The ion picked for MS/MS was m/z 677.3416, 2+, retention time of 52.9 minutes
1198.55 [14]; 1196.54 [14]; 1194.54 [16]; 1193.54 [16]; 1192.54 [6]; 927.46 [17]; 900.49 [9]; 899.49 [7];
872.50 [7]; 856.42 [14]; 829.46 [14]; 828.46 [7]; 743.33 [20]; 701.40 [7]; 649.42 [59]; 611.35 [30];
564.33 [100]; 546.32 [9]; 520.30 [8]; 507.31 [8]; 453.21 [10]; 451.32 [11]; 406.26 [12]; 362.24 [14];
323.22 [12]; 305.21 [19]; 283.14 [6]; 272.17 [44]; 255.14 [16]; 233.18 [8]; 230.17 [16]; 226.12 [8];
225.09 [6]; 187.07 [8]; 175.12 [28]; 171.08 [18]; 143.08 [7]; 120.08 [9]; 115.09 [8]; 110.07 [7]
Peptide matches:
1. (+304.21)-YC(+57.02)DLPEPR [98%]
Formula: C53[13C]7H93N13[15N]2O18S | Error: -2.4 ppm | Intensity explained: 26% | Bond coverage: 4 of 7 | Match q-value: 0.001 | From protein: Serotransferrin (TF, P02787) | Residues: 155-162 | Neutral mass: 1352.669 Da | Stretches of unproven order: Y1-D3, P5-E6
Peak labels:
1198.55 [14] "unknown"; 1196.54 [14] "unknown"; 1194.54 [16] "unknown"; 1193.54 [16] "unknown"; 1192.54 [6] "unknown"; 927.46 [17] "unknown"; 900.49 [9] "unknown"; 899.49 [7] "unknown";
872.50 [7] "unknown"; 856.42 [14] "b4"; 829.46 [14] "unknown"; 828.46 [7] "unknown"; 743.33 [20] "b3"; 701.40 [7] "unknown"; 649.42 [59] "unknown"; 611.35 [30] "y5";
564.33 [100] "unknown"; 546.32 [9] "unknown"; 520.30 [8] "unknown"; 507.31 [8] "unknown"; 453.21 [10] "unknown"; 451.32 [11] "unknown"; 406.26 [12] "unknown"; 362.24 [14] "unknown";
323.22 [12] "unknown"; 305.21 [19] "tag ion"; 283.14 [6] "unknown"; 272.17 [44] "y2"; 255.14 [16] "y2-NH3"; 233.18 [8] "unknown"; 230.17 [16] "unknown"; 226.12 [8] "unknown";
225.09 [6] "unknown"; 187.07 [8] "unknown"; 175.12 [28] "y1"; 171.08 [18] "unknown"; 143.08 [7] "unknown"; 120.08 [9] "unknown"; 115.09 [8] "unknown"; 110.07 [7] "unknown"

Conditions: Biological source: Homo sapiens. Proteins were subjected to digestion with trypsin. MS/MS on Orbitrap Exploris 480, fragmentation by HCD.